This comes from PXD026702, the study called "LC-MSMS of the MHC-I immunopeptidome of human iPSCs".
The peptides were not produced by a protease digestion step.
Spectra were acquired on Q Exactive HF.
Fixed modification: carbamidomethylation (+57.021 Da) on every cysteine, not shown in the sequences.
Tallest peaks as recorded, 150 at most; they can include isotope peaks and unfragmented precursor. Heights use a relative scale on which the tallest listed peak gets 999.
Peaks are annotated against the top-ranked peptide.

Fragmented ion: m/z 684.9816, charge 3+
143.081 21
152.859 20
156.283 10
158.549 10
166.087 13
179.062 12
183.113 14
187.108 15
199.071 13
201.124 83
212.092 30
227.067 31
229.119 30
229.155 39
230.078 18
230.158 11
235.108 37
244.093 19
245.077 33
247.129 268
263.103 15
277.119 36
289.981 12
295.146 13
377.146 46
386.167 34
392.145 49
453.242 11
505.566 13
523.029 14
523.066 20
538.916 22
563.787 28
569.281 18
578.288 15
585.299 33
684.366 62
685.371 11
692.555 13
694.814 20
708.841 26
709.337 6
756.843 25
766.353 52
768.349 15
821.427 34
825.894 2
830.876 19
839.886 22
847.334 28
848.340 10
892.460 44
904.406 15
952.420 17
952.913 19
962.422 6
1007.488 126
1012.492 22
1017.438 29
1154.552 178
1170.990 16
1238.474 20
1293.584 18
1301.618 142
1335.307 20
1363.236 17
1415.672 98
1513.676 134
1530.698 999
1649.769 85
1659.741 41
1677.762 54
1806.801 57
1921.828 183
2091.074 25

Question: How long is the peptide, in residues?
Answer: Its length is 18 residues.

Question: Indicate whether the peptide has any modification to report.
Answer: No modifications to list.

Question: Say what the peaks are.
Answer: 247.13 (y2) | 143.08 (b2) | 386.17 (b4) | 585.30 (b6) | 821.43 (b8) | 892.46 (b9) | 1007.49 (b10) | 1154.55 (b11) | 1301.62 (b12) | 1415.67 (b13) | 1530.70 (b14) | 1677.76 (b15) | 1806.80 (b16) | 1921.83 (b17) | 229.12 (y2-H2O) | 1649.77 (y14-H2O) | 1513.68 (b14-NH3) | 756.84 (b14-H2O^2) | 1659.74 (b15-H2O) | 830.88 (b15-NH3^2) | 952.42 (b17-H2O^2) | 227.07 (int(ED-H2O)) | 230.08 (int(ND)) | 235.11 (int(DF-CO)) | 244.09 (int(NE)) | 245.08 (int(ED)) | 263.10 (int(DF)) | 277.12 (int(FE)) | 295.15 (int(FF)) | 377.15 (int(FND)) | 392.15 (int(DFE))

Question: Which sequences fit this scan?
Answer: AANEKAVHADFFNDFEDL (near certain)

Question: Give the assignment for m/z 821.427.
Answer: The identity of the m/z 821.427 peak is b8: the first 8 residues (AANEKAVH), charge 1+.

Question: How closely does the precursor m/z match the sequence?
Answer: The calculated m/z comes out at 684.9814, for an error of +0.2 ppm.